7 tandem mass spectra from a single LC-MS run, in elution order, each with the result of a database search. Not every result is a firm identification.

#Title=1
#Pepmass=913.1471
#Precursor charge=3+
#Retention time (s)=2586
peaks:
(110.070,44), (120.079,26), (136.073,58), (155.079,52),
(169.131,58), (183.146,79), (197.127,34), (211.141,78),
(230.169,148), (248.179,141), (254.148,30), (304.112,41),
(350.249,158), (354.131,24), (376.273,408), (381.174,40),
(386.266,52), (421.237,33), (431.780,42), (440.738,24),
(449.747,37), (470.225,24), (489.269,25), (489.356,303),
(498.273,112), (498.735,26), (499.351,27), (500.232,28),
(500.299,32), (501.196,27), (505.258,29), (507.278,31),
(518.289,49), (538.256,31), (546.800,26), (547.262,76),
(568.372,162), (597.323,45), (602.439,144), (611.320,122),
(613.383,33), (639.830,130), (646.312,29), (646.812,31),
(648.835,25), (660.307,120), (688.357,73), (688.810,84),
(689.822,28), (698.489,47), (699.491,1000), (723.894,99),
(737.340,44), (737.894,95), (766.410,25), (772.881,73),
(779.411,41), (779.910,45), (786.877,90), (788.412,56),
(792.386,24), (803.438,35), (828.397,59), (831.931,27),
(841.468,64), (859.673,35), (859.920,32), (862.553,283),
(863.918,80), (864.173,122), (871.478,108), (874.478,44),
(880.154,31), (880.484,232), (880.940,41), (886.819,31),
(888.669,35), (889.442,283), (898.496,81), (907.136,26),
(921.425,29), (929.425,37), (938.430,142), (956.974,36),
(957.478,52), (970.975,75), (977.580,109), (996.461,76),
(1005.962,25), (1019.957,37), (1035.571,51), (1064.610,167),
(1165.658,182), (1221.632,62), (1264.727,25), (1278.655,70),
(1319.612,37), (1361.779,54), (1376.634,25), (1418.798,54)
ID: (tmt)-RLS(ph)GSEGPPEGPVTSDYPLLK(tmt) (very likely); (tmt)-RLSGS(ph)EGPPEGPVTSDYPLLK(tmt) (long shot)
The doubt is over which residue is modified.
Formula: C113[13C]8H196N27[15N]2O40P
Theoretical neutral mass: 2736.4141 Da
Precursor neutral mass: 2736.419 Da
Fragment matches (best match): imm(Y) = 136.073; internal GP = 155.079; internal PV-CO = 169.131; internal PL-CO = 183.146; internal PV = 197.127; internal PL = 211.141; whole tag = 230.169; internal GPV = 254.148; internal TSD = 304.112; y4(2+) = 350.249; y1 = 376.273; internal EGPP = 381.174; b1 = 386.266; b6-H3PO4(2+) = 421.237; y5(2+) = 431.780; b7-H3PO4(2+) = 449.747; b6(2+) = 470.225; y2 = 489.356; b8-H3PO4(2+) = 498.273; b7(2+) = 498.735; b2 = 499.351; internal PVTSD = 500.232; b8-H2O(2+) = 538.256; b9-H3PO4(2+) = 546.800; b8(2+) = 547.262; b3-H3PO4 = 568.372; y3 = 602.439; b10-H3PO4(2+) = 611.320; b11-H3PO4(2+) = 639.830; b10(2+) = 660.307; b12-H3PO4(2+) = 688.357; y4 = 699.491; b12(2+) = 737.340; b13-H3PO4(2+) = 737.894; b13(2+) = 786.877; b14-H3PO4(2+) = 788.412; b5-H2O = 792.386; b14-H2O(2+) = 828.397; b15-H3PO4(2+) = 831.931; b6-H3PO4 = 841.468; y5 = 862.553; y14(2+) = 871.478; precursor-H3PO4(3+) = 880.484; b16-H3PO4(2+) = 889.442; b7-H3PO4 = 898.496; precursor-H2O(3+) = 907.136; b6-H2O = 921.425; b16-H2O(2+) = 929.425; b16(2+) = 938.430; b17-H3PO4(2+) = 970.975; y6 = 977.580; b7 = 996.461; b17(2+) = 1019.957; y7 = 1064.610; y8 = 1165.658; b10-H3PO4 = 1221.632; y9 = 1264.727; b11-H3PO4 = 1278.655; b10 = 1319.612; y10 = 1361.779; b11 = 1376.634; y11 = 1418.798

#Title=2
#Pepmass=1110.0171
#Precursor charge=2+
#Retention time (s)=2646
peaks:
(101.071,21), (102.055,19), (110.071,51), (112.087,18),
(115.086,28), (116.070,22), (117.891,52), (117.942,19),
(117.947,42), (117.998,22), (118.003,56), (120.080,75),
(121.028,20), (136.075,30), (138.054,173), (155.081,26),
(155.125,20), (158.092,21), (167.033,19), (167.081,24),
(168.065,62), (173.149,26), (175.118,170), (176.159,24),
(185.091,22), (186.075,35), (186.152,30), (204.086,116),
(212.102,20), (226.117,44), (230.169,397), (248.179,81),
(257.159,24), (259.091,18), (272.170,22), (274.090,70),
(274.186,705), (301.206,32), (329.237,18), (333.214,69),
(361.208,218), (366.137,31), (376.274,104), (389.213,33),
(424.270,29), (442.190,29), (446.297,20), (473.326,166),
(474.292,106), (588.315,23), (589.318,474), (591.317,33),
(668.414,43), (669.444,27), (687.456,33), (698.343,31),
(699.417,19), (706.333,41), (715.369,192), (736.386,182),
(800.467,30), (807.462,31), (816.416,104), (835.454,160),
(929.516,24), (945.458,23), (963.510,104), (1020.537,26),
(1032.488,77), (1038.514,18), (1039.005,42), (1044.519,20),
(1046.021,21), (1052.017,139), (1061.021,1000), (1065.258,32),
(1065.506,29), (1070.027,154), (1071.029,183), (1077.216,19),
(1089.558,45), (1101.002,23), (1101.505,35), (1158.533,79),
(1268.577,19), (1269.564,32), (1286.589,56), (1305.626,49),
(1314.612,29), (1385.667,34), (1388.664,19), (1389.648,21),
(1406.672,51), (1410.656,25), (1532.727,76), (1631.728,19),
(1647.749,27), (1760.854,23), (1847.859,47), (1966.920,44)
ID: (tmt)-MLDFVQGS(ph)SETPQTDVR (near certain)
Formula: C88[13C]4H149N23[15N]O35PS
Theoretical neutral mass: 2218.0180 Da
Precursor neutral mass: 2218.020 Da
Fragment matches: imm(Q) = 101.071; imm(E) = 102.055; imm(R-NH3) = 112.087; imm(F) = 120.080; y1-NH3 = 158.092; y1 = 175.118; internal PQ = 226.117; whole tag = 230.169; y2-NH3 = 257.159; y2 = 274.186; a1 = 333.214; b1 = 361.208; y3 = 389.213; internal PQTD = 442.190; a2 = 446.297; b2 = 474.292; b3 = 589.318; y6-NH3 = 698.343; y6 = 715.369; b4 = 736.386; a5 = 807.462; y7 = 816.416; b5 = 835.454; y8 = 945.458; b6 = 963.510; b7 = 1020.537; y9 = 1032.488; precursor-H3PO4(2+) = 1061.021; b8-H3PO4 = 1089.558; precursor-H2O(2+) = 1101.002; precursor-NH3(2+) = 1101.505; y11-H3PO4 = 1158.533; y12-H3PO4 = 1286.589; b10-H3PO4 = 1305.626; y13-H3PO4 = 1385.667; b11-H3PO4 = 1406.672; y14-H3PO4 = 1532.727; y15-H3PO4 = 1647.749; b15-H3PO4 = 1847.859

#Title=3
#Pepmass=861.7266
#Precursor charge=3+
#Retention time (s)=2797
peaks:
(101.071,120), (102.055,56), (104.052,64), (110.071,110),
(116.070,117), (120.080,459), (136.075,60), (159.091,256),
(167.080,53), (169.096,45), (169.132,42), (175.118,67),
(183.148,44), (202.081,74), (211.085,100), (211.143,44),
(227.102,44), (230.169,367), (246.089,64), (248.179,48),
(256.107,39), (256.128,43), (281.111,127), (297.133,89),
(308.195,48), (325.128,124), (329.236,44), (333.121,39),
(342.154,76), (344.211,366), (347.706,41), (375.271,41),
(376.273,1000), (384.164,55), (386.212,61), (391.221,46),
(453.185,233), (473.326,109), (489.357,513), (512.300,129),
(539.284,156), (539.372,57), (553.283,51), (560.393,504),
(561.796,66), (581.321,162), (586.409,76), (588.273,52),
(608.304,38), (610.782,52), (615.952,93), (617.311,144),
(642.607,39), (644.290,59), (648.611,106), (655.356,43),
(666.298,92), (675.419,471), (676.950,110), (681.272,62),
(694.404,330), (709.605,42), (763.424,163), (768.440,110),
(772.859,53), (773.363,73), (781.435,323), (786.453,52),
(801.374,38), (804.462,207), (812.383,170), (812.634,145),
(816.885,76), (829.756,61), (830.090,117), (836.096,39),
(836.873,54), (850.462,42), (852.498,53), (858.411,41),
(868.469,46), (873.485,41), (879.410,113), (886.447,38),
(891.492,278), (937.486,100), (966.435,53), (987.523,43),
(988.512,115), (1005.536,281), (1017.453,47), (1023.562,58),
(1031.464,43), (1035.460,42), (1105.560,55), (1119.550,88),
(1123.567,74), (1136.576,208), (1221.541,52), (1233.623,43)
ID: (tmt)-NPAS(ph)LSSS(ph)WQMNSEDALK(tmt) (very likely)
Formula: C98[13C]8H171N25[15N]2O41P2S
Theoretical neutral mass: 2582.1531 Da
Precursor neutral mass: 2582.158 Da
Fragment matches: imm(Q) = 101.071; imm(E) = 102.055; imm(M) = 104.052; imm(W) = 159.091; internal PA = 169.096; internal NS = 202.081; whole tag = 230.169; internal MN = 246.089; internal MNS = 333.121; b1 = 344.211; y1 = 376.273; y2 = 489.357; b3 = 512.300; y3 = 560.393; b4-H3PO4 = 581.321; y4 = 675.419; b5-H3PO4 = 694.404; b6-H3PO4 = 781.435; y5-H2O = 786.453; y5 = 804.462; b7-H3PO4 = 868.469; y6-H2O = 873.485; b6 = 879.410; y6 = 891.492; b7 = 966.435; y7-H2O = 987.523; y7-NH3 = 988.512; y7 = 1005.536; b8-H3PO4 = 1035.460; y8-NH3 = 1119.550; y8 = 1136.576; b9-H3PO4 = 1221.541

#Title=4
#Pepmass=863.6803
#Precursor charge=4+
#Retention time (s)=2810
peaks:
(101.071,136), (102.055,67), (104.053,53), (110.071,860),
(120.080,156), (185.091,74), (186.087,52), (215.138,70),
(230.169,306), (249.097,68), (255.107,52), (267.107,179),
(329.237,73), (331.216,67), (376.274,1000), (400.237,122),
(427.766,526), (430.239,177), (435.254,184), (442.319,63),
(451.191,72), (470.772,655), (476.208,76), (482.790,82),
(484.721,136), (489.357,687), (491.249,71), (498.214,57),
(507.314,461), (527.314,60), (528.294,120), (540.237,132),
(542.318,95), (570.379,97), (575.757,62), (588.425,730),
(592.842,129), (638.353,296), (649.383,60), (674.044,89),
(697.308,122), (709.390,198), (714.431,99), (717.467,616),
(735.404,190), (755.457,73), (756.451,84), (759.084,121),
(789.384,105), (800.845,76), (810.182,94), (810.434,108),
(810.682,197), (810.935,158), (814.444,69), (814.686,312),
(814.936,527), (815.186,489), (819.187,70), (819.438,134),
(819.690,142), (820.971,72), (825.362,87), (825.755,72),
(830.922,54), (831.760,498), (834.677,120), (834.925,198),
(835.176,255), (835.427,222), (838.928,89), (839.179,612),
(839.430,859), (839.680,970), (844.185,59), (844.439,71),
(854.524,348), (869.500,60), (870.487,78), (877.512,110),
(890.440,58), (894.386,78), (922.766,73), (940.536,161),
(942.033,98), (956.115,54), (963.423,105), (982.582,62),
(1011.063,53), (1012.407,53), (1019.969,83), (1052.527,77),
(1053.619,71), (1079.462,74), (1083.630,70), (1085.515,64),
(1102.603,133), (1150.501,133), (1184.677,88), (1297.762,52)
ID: (tmt)-TS(ph)QAQS(ph)GQAPSHELETIITTQHEVLK(tmt) (near certain)
Formula: C136[13C]8H239N37[15N]2O54P2
Theoretical neutral mass: 3450.6839 Da
Precursor neutral mass: 3450.692 Da
Fragment matches: imm(Q) = 101.071; imm(E) = 102.055; imm(H) = 110.071; internal PS = 185.091; internal GQ = 186.087; internal TI = 215.138; whole tag = 230.169; internal HE-H2O = 249.097; internal HE = 267.107; b1 = 331.216; y1 = 376.274; b2-H3PO4 = 400.237; y5(2+) = 427.766; internal PSHE = 451.191; y6-H2O(2+) = 482.790; y2 = 489.357; b2 = 498.214; b3-H3PO4 = 528.294; y7(2+) = 542.318; y3 = 588.425; y8(2+) = 592.842; y9(2+) = 649.383; y15(3+) = 674.044; b4 = 697.308; y4 = 717.467; y17(3+) = 735.404; y11(2+) = 756.451; y18(3+) = 759.084; b13-H3PO4(2+) = 800.845; y12(2+) = 820.971; b5 = 825.362; precursor-H3PO4(4+) = 839.179; precursor-H3PO4(4+)+i = 839.430; precursor-H3PO4(4+)+2i = 839.680; y5 = 854.524; y13(2+) = 877.512; b6-H3PO4 = 894.386; y14(2+) = 942.033; y6 = 982.582; b16-H2O(2+) = 1012.407; b8-H3PO4 = 1079.462; y7 = 1083.630; b18-H3PO4(2+) = 1085.515; y17(2+) = 1102.603; b9-H3PO4 = 1150.501; y8 = 1184.677; y9 = 1297.762

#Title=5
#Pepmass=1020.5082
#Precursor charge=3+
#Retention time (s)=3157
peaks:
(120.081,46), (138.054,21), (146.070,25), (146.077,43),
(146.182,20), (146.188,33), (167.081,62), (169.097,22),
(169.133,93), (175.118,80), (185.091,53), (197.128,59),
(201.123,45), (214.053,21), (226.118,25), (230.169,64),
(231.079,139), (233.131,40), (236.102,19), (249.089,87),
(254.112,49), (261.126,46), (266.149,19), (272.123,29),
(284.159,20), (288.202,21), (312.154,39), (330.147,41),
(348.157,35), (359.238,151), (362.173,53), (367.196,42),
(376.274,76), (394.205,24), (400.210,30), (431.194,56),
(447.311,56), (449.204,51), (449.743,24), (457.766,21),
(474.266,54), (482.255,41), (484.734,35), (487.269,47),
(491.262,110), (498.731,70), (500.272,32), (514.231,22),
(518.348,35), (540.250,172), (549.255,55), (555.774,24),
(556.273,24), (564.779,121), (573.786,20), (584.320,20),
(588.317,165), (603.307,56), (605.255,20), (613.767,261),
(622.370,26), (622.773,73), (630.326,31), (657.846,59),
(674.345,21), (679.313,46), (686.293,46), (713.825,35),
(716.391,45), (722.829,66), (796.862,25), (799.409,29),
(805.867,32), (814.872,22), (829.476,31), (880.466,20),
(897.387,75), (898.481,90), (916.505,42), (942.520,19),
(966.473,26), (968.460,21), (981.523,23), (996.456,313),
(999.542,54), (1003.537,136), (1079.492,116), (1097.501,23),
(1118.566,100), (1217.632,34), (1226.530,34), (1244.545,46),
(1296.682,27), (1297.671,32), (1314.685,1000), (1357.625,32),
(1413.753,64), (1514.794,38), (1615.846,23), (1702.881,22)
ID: (tmt)-STS(ph)TPNVTM(ox)LSTTVPVDSSLIEDAIR (toss-up); (tmt)-STST(ph)PNVTM(ox)LSTTVPVDSSLIEDAIR (long shot); (tmt)-S(ph)TSTPNVTM(ox)LSTTVPVDSSLIEDAIR (long shot); (tmt)-ST(ph)STPNVTM(ox)LSTTVPVDSSLIEDAIR (long shot)
The doubt is over which residue is modified.
Precursor neutral mass: 3058.503 Da
Fragment matches (best match): internal VP-CO = 169.133; y1 = 175.118; internal VP = 197.128; internal VT = 201.123; whole tag = 230.169; internal TM(ox)-H2O = 231.079; internal M(ox)L-CO = 233.131; internal TM(ox) = 249.089; internal M(ox)L = 261.126; y2 = 288.202; internal PVD = 312.154; internal VTM(ox)-H2O = 330.147; internal VTM(ox) = 348.157; y3 = 359.238; internal TM(ox)L = 362.173; internal TM(ox)LS = 449.204; y4 = 474.266; b3-H3PO4 = 487.269; b4-H3PO4 = 588.317; y5 = 603.307; y12(2+) = 657.846; b4 = 686.293; y6 = 716.391; b6-H3PO4 = 799.409; y7 = 829.476; b6 = 897.387; b7-H3PO4 = 898.481; y8 = 916.505; a7 = 968.460; b7 = 996.456; y9 = 1003.537; b8-H2O = 1079.492; b8 = 1097.501; y10 = 1118.566; y11 = 1217.632; b9-H2O = 1226.530; b9 = 1244.545; y12-H2O = 1296.682; y12 = 1314.685; b10 = 1357.625; y13 = 1413.753; y14 = 1514.794; y15 = 1615.846; y16 = 1702.881

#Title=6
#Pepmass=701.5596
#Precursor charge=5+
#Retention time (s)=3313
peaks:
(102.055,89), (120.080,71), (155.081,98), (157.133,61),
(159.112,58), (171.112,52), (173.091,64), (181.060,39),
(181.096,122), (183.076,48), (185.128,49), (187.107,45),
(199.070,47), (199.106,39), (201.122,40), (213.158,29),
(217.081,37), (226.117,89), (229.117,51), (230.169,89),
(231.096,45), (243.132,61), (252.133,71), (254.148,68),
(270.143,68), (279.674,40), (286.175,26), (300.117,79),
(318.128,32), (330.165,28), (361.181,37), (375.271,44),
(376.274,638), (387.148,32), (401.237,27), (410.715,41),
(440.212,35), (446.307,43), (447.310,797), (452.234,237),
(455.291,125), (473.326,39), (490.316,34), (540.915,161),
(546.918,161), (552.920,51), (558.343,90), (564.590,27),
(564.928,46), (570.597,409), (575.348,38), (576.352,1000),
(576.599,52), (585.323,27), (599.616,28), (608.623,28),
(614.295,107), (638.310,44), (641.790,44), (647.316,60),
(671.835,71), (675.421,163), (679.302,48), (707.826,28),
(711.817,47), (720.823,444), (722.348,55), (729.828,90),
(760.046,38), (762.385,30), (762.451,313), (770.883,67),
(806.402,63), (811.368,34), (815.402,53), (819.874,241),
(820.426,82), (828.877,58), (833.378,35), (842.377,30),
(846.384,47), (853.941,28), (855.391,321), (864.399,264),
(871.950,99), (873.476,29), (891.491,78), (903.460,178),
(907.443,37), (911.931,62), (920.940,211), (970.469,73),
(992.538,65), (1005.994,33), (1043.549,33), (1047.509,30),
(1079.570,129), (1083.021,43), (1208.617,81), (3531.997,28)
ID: (tmt)-RS(ph)PAVT(ph)PTTGTPTALVATAIESTESVEAK(tmt) (near certain)
Formula: C139[13C]8H251N35[15N]2O56P2
Theoretical neutral mass: 3502.7615 Da
Precursor neutral mass: 3502.762 Da
Fragment matches: imm(E) = 102.055; internal TA-H2O = 155.081; internal AL-CO = 157.133; internal SV-CO = 159.112; internal AV = 171.112; internal TA = 173.091; internal PT-H2O = 181.096; internal AL = 185.128; internal SV = 187.107; internal ES-H2O = 199.070; internal PT = 199.106; internal VE-CO = 201.122; internal LV = 213.158; internal ES = 217.081; internal VE = 229.117; whole tag = 230.169; internal TE = 231.096; internal IE = 243.132; internal PTA-H2O = 252.133; internal PTA = 270.143; y3-H2O(2+) = 279.674; internal TAL = 286.175; internal EST-H2O = 300.117; internal EST = 318.128; internal IES = 330.165; b4(2+) = 361.181; y1 = 376.274; b5(2+) = 410.715; y2 = 447.310; b6-H3PO4(2+) = 452.234; b2-H3PO4 = 455.291; y3-H2O = 558.343; y3 = 576.352; b9-H2O(2+) = 641.790; y4 = 675.421; b10(2+) = 679.302; b11-H2O(2+) = 720.823; b11(2+) = 729.828; y5 = 762.451; b14-H3PO4(2+) = 815.402; b13-H2O(2+) = 819.874; b5 = 820.426; b13(2+) = 828.877; b14-H2O(2+) = 855.391; b14(2+) = 864.399; b15-H3PO4(2+) = 871.950; y6-H2O = 873.476; y6 = 891.491; b6-H3PO4 = 903.460; b15-H2O(2+) = 911.931; b15(2+) = 920.940; b16(2+) = 970.469; y7 = 992.538; b17(2+) = 1005.994; b18-H2O(2+) = 1047.509; y8 = 1079.570; b19-H2O(2+) = 1083.021; y9 = 1208.617

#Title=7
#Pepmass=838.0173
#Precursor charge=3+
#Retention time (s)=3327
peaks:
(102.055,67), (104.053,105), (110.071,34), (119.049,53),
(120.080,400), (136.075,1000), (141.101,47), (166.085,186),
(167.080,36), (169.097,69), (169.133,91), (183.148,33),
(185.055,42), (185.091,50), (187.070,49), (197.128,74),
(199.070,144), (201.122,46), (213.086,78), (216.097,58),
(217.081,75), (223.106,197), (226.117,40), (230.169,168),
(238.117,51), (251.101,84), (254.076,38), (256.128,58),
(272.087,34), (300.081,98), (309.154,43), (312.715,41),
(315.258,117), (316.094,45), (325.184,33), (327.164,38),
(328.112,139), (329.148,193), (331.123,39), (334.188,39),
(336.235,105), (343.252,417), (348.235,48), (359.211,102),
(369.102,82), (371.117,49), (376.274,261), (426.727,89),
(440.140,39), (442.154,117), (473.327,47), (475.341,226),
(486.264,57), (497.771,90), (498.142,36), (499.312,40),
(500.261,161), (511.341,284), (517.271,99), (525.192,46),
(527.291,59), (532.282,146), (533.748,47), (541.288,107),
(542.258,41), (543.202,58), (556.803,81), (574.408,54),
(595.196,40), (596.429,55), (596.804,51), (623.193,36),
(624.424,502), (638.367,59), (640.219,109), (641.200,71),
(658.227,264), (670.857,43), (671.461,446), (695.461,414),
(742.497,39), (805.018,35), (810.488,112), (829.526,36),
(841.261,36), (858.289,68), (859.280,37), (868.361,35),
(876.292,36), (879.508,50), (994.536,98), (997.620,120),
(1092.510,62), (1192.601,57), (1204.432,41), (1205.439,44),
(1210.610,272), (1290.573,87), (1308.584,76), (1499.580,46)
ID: (tmt)-IPALADS(ph)DSEPDDNTDMSYF (near certain)
Formula: C101[13C]4H156N22[15N]O44PS
Theoretical neutral mass: 2511.0239 Da
Precursor neutral mass: 2511.030 Da
Fragment matches: imm(E) = 102.055; imm(M) = 104.053; imm(F) = 120.080; imm(Y) = 136.075; internal PA-CO = 141.101; y1 = 166.085; internal PA = 169.097; internal PD-CO = 185.091; internal AD = 187.070; internal SE-H2O = 199.070; internal PD = 213.086; internal NT = 216.097; internal SE = 217.081; internal SY-CO = 223.106; whole tag = 230.169; internal SY = 251.101; a1 = 315.258; internal PDD = 328.112; y2 = 329.148; internal DNT = 331.123; b1 = 343.252; internal PDDN = 442.154; b3 = 511.341; internal PDDNT = 543.202; a4 = 596.429; b4 = 624.424; internal PDDNTD = 658.227; b5 = 695.461; b6 = 810.488; b7-H3PO4 = 879.508; b8-H3PO4 = 994.536; b8 = 1092.510; y10 = 1204.432; y10+i = 1205.439; b10-H3PO4 = 1210.610; b10-H2O = 1290.573; b10 = 1308.584

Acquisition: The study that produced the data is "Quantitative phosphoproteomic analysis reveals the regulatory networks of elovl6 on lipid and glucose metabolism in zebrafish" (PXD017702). Derived from Danio rerio. Sample details: material: liver; extract: IMAC phosphopeptide enrichment; tmt mix: wild type and elovl6 knockout livers. Digestion protease: trypsin. Measured on Q Exactive Plus (HCD).